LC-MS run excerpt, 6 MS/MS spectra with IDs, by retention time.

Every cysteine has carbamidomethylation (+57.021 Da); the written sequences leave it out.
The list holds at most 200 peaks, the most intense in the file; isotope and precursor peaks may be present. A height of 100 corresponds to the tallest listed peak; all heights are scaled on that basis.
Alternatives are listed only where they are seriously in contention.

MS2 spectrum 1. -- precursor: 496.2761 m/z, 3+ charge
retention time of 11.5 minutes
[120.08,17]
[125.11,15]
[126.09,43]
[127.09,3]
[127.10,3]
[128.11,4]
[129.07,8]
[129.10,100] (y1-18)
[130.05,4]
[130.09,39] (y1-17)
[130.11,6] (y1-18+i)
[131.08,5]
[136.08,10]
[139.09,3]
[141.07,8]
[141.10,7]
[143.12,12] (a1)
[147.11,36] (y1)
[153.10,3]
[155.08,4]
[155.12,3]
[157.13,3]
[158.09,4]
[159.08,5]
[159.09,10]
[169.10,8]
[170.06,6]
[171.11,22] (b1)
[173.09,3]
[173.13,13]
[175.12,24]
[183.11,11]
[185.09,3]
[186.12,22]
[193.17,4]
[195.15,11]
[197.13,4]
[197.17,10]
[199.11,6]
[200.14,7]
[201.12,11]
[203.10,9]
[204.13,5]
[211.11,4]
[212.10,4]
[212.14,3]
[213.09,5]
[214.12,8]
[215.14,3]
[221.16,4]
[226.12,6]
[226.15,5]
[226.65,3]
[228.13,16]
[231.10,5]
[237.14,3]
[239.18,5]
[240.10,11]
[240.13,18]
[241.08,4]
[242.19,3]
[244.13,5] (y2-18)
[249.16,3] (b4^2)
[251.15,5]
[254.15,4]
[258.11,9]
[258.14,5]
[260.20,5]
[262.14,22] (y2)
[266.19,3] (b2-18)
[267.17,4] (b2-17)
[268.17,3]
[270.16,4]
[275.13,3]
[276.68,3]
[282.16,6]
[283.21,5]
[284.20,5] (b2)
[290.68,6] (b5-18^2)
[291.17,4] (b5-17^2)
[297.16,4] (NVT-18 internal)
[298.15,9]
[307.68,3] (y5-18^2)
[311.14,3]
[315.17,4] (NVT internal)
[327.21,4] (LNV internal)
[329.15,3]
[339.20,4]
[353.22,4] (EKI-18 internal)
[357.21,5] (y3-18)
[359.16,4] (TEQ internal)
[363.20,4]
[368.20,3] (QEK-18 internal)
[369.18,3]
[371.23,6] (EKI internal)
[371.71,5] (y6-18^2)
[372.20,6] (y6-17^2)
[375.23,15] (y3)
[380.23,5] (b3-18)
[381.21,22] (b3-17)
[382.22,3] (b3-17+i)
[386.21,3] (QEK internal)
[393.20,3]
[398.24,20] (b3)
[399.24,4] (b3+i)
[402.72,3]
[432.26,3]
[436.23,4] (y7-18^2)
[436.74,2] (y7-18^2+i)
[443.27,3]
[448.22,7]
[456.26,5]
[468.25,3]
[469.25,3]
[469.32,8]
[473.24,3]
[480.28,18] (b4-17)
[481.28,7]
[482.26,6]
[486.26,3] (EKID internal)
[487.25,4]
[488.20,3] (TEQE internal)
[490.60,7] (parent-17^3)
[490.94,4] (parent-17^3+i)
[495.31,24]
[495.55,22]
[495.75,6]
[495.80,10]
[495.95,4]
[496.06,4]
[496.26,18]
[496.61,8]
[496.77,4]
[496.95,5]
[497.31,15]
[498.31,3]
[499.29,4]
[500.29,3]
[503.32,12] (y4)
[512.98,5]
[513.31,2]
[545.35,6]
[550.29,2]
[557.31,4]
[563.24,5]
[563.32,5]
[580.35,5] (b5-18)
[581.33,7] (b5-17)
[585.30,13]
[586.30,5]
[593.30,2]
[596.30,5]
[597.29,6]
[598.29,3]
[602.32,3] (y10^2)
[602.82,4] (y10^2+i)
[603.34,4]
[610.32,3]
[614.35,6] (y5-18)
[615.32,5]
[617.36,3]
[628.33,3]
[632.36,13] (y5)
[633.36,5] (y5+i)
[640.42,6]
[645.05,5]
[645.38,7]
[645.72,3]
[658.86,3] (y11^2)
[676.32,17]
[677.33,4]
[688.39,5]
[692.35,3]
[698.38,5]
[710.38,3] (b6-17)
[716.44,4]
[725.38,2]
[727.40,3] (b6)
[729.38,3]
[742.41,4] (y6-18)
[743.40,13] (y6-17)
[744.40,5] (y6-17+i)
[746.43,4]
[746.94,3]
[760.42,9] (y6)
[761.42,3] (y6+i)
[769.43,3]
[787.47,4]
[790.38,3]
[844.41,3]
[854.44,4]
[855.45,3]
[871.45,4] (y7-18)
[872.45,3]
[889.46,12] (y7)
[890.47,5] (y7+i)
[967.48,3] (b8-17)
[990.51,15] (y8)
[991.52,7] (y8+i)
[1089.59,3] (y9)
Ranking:
1. (+42.01)-KLNVTEQEKIDK - 0.90

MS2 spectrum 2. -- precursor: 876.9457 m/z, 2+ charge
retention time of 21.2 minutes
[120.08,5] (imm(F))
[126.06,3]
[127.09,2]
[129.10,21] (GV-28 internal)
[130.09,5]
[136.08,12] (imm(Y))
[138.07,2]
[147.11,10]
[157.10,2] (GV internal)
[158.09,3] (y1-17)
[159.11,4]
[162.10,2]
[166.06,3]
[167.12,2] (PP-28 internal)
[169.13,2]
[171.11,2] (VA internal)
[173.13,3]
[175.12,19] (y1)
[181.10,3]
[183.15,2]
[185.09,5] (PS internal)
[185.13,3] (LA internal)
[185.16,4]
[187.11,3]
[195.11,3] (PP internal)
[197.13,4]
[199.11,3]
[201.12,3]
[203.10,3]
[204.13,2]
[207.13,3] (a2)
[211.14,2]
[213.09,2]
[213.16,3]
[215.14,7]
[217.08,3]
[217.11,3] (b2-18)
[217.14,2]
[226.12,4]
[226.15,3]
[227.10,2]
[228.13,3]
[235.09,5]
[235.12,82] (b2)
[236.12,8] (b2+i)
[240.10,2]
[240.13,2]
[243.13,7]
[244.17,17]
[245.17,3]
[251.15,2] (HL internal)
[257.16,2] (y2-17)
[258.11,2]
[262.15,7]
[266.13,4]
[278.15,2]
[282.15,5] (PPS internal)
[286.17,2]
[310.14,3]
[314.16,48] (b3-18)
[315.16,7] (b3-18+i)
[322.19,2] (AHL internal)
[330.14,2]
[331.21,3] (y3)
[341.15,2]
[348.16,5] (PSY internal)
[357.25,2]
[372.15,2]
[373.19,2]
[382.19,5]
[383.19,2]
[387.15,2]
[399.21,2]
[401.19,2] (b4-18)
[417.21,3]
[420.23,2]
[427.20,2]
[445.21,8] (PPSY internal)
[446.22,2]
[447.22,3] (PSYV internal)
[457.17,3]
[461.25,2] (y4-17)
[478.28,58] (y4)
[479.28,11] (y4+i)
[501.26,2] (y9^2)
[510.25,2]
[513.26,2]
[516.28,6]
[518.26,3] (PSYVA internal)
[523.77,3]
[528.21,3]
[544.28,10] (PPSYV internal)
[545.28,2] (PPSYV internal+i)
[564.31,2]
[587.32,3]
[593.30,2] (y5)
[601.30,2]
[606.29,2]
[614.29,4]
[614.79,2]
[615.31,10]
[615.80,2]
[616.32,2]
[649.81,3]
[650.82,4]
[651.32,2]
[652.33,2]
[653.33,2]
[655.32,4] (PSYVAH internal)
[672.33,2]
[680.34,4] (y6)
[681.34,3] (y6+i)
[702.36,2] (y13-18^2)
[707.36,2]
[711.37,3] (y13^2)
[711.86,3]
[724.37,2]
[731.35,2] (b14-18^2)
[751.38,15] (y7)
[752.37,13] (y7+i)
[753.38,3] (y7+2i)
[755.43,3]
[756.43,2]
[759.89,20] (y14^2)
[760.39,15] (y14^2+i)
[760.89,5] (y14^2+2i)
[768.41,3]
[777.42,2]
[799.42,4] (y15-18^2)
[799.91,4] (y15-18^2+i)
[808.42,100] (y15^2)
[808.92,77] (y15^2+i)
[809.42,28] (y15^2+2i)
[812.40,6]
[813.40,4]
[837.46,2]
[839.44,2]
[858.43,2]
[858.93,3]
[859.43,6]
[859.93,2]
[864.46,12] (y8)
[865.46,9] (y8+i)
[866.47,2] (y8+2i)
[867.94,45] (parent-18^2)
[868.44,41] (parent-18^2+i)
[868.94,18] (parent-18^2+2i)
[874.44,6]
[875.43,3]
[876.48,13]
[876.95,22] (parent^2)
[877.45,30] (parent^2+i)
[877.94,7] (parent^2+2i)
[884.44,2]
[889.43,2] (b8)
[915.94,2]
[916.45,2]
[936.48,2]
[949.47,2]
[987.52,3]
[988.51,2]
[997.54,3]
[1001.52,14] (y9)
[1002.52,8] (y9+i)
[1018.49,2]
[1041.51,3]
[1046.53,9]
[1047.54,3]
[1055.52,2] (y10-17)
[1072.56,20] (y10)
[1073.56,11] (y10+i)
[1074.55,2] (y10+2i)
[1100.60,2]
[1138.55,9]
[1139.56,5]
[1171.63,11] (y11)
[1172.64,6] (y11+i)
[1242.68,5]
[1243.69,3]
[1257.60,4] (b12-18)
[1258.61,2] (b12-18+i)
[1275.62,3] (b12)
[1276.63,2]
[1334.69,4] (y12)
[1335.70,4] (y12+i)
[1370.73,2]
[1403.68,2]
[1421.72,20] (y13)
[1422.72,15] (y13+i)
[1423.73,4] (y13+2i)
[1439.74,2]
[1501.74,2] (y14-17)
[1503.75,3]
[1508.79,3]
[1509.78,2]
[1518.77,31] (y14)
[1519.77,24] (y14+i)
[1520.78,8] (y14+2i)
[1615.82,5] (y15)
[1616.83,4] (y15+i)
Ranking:
1. HPPSYVAHLASDFGVR - 0.99

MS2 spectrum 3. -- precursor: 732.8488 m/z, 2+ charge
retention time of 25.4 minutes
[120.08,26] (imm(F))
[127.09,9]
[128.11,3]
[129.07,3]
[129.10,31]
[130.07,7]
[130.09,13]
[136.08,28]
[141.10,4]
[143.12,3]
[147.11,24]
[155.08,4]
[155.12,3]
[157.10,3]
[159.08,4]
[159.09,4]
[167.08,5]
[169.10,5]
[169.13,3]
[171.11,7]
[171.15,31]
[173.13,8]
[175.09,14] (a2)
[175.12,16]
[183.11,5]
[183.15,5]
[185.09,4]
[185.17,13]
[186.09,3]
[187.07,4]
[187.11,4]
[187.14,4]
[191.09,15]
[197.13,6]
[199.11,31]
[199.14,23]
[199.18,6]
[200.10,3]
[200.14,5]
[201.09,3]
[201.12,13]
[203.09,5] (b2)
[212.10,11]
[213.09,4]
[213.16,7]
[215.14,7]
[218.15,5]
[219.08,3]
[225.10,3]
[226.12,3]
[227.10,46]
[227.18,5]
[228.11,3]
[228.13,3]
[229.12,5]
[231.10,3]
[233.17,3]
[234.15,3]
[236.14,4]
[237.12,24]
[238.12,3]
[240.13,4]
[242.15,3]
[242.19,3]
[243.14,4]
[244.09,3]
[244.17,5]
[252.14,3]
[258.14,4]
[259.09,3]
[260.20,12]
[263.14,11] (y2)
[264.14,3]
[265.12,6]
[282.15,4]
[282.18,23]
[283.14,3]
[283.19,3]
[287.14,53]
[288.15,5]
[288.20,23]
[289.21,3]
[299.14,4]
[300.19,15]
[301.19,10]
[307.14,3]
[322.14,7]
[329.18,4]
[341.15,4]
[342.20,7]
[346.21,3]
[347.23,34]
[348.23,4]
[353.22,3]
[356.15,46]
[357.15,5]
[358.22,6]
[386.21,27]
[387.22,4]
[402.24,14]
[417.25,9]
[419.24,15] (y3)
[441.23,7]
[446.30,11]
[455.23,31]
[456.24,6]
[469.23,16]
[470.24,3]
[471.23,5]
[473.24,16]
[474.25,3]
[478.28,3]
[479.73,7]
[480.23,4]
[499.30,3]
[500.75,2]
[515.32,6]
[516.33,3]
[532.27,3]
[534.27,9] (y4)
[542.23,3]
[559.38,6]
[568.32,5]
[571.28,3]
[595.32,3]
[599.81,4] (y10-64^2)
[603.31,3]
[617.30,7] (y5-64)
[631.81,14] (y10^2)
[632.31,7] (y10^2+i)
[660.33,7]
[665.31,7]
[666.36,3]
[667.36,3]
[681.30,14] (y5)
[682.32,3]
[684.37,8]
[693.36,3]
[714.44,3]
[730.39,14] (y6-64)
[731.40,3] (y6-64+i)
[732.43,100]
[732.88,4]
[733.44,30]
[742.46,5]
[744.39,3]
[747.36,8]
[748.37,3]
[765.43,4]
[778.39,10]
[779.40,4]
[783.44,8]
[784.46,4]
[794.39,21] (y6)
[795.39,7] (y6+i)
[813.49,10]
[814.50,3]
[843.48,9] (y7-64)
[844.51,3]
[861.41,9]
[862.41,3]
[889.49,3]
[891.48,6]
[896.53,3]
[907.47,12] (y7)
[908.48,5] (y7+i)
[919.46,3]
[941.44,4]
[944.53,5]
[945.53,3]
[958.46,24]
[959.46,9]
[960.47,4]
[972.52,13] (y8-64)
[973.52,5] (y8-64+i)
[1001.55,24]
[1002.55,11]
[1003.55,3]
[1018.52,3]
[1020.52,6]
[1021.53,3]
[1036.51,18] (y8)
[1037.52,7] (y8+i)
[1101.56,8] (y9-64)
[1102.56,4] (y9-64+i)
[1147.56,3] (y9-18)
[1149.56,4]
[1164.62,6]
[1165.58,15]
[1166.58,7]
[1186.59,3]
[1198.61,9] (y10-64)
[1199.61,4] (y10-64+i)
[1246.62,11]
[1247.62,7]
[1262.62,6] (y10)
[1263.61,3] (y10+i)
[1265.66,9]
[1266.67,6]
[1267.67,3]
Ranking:
1. MAPEEIIM(+15.99)DRPF - 0.90

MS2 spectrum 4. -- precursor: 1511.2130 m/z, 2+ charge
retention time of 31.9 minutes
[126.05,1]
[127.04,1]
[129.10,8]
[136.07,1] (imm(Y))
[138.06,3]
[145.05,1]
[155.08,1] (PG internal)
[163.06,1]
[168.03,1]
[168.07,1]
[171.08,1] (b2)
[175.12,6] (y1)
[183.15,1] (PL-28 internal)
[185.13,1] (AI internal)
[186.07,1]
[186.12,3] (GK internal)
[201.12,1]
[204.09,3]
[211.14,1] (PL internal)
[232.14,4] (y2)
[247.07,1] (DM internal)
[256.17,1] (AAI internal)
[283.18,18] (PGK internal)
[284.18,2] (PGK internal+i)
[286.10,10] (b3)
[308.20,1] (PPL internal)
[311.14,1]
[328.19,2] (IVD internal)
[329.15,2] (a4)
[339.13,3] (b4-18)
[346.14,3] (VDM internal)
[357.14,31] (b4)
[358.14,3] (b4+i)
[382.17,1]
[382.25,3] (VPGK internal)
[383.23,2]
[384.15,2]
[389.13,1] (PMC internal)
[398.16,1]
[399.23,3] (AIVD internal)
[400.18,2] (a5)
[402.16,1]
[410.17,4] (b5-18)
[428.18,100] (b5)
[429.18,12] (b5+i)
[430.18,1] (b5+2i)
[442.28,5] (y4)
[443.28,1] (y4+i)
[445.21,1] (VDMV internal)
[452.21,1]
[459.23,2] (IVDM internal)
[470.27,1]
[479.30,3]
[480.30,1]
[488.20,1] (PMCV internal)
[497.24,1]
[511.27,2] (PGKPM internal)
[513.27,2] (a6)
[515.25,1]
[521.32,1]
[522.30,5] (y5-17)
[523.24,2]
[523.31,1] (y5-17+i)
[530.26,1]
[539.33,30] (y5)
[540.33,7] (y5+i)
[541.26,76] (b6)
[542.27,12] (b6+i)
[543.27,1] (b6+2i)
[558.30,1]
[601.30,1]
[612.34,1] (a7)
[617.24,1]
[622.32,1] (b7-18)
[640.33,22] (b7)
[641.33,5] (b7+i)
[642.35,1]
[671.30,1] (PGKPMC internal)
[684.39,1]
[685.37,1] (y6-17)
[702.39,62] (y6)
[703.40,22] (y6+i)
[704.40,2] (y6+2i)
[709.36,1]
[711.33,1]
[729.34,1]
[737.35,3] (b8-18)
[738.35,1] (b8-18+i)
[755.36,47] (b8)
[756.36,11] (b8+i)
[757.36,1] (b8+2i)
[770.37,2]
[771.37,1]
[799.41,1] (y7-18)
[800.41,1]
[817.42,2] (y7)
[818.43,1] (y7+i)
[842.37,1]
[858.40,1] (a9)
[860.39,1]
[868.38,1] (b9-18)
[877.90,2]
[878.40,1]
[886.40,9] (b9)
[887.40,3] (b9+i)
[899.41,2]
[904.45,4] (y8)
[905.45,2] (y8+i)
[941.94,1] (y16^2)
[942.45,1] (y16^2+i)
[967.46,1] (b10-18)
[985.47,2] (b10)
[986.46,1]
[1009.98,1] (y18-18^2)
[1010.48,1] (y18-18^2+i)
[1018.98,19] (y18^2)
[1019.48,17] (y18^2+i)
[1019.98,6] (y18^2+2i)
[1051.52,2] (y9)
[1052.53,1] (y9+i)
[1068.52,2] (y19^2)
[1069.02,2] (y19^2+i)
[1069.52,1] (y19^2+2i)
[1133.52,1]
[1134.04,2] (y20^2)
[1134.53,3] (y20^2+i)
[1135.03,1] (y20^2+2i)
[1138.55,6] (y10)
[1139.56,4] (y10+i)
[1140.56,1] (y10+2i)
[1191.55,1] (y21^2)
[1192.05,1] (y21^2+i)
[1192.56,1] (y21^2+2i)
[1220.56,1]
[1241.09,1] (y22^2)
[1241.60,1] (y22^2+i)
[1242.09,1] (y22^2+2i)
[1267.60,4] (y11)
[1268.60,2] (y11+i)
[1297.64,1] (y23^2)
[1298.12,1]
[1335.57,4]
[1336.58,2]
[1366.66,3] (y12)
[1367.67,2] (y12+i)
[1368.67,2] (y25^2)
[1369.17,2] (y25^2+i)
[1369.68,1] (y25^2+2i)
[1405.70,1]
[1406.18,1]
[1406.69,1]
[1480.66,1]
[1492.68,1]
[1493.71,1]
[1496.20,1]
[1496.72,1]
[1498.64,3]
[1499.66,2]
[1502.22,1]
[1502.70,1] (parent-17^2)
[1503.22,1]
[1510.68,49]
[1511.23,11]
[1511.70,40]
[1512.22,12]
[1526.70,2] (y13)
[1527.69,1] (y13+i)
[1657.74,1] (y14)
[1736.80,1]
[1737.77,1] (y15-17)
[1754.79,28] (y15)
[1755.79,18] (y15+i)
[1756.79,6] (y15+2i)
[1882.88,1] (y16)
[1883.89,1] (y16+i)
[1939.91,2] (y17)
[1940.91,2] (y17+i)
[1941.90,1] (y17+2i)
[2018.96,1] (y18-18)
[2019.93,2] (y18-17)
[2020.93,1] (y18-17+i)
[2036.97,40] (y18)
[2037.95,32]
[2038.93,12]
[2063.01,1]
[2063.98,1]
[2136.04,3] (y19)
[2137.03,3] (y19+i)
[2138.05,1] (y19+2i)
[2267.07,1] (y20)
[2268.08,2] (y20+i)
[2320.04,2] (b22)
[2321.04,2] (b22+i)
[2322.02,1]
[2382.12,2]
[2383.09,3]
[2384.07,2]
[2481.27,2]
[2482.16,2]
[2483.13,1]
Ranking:
1. (+26.02)-SGDAAIVDMVPGKPMCVESFSDYPPLGR - 0.90

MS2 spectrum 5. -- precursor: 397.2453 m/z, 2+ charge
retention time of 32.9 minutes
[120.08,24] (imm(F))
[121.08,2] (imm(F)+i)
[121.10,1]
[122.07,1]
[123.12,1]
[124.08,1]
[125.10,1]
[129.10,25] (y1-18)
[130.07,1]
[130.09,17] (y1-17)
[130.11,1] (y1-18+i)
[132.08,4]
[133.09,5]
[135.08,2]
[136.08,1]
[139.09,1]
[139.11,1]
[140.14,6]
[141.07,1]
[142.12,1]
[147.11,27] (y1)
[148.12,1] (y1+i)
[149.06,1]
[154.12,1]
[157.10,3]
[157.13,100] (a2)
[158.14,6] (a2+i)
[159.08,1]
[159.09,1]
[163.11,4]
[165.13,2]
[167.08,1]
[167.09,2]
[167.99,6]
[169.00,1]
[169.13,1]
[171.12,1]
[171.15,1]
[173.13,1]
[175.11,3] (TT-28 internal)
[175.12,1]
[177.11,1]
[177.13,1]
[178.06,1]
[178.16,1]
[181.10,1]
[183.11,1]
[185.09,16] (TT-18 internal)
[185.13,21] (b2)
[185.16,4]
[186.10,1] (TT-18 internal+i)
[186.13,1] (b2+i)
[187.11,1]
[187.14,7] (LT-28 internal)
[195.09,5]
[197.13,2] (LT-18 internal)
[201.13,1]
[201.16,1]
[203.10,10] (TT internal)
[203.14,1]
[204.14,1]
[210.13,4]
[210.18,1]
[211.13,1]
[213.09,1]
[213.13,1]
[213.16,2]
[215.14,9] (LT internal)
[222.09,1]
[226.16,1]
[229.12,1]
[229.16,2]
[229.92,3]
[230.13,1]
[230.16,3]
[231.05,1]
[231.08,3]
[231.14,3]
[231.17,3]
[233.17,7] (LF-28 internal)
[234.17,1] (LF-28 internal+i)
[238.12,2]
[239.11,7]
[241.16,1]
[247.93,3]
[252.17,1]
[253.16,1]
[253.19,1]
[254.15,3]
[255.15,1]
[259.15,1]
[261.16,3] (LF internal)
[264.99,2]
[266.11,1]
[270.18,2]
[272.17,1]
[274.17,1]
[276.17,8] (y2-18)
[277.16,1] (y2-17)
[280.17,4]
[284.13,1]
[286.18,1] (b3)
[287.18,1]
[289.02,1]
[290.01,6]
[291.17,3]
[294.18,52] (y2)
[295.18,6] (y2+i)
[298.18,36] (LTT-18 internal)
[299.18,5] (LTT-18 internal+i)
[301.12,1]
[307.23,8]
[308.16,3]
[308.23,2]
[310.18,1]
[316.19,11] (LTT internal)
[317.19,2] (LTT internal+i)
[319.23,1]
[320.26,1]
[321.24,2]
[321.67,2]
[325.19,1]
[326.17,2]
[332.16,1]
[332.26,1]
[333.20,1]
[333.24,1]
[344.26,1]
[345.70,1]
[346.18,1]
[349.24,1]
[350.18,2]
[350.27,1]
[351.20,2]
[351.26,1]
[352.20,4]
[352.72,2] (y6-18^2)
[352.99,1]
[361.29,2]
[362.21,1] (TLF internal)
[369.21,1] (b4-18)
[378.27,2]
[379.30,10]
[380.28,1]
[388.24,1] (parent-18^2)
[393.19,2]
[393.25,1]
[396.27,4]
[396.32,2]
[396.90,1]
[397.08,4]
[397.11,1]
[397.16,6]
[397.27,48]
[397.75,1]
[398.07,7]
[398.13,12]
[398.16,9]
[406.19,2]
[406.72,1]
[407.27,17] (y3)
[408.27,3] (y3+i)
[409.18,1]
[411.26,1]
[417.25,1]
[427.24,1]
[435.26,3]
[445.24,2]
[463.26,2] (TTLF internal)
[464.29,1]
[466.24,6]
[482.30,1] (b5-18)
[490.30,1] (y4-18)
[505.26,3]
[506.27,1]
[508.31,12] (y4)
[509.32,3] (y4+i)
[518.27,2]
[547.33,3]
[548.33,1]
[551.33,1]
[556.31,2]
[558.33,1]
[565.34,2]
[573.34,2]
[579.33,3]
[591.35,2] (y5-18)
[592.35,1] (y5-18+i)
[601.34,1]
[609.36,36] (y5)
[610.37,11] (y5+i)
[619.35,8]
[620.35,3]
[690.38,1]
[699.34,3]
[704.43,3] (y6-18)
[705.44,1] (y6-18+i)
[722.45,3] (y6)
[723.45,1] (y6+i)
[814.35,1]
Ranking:
1. ALTTLFK - 0.99

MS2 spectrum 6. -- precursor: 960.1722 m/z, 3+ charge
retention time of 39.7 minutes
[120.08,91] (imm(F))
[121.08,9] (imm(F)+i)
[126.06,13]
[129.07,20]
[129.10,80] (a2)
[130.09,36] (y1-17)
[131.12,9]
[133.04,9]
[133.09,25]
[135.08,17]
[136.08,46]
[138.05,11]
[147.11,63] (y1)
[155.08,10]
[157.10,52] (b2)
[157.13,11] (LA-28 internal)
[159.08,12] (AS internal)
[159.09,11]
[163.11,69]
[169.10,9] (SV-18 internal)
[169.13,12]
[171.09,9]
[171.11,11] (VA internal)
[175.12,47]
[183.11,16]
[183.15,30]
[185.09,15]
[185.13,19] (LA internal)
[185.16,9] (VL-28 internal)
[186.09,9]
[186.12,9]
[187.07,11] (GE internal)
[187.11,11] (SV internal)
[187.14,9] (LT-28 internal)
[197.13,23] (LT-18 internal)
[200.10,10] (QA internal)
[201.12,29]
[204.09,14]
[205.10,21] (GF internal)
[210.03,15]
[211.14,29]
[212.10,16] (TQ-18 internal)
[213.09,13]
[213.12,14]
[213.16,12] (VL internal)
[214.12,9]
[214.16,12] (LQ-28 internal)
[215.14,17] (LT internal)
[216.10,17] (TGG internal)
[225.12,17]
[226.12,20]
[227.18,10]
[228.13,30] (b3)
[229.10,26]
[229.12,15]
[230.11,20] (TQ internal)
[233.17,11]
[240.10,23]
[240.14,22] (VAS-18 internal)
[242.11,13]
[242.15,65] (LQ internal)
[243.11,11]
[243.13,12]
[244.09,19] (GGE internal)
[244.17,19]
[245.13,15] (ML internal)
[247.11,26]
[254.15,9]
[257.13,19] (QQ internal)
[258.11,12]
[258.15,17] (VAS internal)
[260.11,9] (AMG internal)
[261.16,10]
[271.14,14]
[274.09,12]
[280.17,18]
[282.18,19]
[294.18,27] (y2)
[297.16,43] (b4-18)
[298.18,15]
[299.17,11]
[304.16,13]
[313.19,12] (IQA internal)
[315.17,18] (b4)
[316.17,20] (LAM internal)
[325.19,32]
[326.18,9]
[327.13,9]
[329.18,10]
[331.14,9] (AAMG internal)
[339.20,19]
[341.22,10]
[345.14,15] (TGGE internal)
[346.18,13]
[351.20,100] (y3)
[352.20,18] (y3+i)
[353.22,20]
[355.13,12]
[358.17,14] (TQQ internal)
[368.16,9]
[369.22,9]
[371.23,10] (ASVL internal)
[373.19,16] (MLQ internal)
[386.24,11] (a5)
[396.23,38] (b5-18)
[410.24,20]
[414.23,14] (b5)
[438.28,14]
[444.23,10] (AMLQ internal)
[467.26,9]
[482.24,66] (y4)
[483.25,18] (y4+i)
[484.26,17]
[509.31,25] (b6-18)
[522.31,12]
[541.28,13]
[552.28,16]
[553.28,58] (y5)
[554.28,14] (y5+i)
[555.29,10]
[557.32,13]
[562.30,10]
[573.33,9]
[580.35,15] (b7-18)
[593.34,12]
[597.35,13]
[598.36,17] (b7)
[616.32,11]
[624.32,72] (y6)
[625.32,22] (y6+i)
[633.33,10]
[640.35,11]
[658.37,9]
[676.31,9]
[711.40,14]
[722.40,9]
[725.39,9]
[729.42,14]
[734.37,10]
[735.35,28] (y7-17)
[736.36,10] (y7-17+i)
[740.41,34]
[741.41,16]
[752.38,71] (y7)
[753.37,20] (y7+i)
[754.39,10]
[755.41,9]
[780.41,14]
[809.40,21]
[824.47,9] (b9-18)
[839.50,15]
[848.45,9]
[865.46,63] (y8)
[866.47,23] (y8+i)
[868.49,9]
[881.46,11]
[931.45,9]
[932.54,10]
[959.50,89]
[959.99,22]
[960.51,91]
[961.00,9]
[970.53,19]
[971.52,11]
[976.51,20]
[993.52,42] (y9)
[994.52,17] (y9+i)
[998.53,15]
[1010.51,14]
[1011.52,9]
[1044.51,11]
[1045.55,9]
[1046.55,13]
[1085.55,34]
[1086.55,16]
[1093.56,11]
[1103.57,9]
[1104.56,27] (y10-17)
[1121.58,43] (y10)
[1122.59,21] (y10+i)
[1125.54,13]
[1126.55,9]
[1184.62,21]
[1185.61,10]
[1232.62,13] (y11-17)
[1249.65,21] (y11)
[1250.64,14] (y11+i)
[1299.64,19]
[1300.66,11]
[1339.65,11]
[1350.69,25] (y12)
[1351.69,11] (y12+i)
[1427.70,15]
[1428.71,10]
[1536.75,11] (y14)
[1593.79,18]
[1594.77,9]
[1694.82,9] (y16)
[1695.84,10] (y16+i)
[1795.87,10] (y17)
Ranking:
1. GVASVLAMLQLTTGGETQQQIQAAMGFK - 0.90

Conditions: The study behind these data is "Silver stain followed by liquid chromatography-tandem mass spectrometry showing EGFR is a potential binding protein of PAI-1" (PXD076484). Species sampled: Homo sapiens. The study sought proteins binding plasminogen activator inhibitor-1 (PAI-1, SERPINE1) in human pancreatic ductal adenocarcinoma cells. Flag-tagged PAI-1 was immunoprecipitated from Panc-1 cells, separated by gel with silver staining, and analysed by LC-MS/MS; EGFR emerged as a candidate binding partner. Experimental condition: strain: Panc-1; material: pancreatic ductal adenocarcinoma cells; treatment: pull-down with bait Flag-PAI-1; extract: anti-Flag immunoprecipitate. Enzymatic digestion was performed using trypsin. Mass spectrometer: Q Exactive Plus. Fragmentation method: HCD.